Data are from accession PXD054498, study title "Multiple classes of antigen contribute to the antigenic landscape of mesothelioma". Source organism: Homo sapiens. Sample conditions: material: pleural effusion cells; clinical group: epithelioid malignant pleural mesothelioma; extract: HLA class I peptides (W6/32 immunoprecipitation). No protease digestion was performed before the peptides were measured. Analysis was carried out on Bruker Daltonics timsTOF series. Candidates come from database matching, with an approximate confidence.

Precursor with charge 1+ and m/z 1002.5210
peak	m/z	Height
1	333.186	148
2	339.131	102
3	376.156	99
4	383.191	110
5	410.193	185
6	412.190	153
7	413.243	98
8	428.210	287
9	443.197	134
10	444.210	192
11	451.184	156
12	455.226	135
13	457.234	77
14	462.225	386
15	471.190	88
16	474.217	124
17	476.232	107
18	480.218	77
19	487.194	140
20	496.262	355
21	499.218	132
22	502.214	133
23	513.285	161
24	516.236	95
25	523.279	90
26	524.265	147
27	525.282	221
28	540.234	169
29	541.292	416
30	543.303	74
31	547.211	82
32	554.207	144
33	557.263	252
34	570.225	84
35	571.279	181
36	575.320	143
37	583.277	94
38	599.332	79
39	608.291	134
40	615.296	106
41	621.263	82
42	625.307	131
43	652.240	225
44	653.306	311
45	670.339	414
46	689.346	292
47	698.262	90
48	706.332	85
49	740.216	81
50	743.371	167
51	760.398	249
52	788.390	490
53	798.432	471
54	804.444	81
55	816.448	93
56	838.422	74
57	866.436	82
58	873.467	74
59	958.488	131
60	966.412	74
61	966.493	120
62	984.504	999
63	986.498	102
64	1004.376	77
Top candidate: ELANLEKW
Posterior probability: 0.99
Competing matches: nothing close
PTMs: none
Theoretical neutral mass: 1001.5182 Da
Precursor error: -4.5 ppm
Backbone bonds with an ion: 7 of 7
Protein: Epithelial-stromal interaction protein 1 (EPSTI1, Q96J88)
Protein positions: 87-94
Measured neutral mass: 1001.514 Da
Peak labels:
y2: 333.186
y3: 462.225
y4: 575.320
y5: 689.346
y6: 760.398
y7: 873.467
b4: 428.210
b5: 541.292
b6: 670.339
b7: 798.432
y6-NH3: 743.371
b4-H2O: 410.193
b5-H2O: 523.279
b5-NH3: 524.265
b6-NH3: 653.306
precursor-H2O: 984.504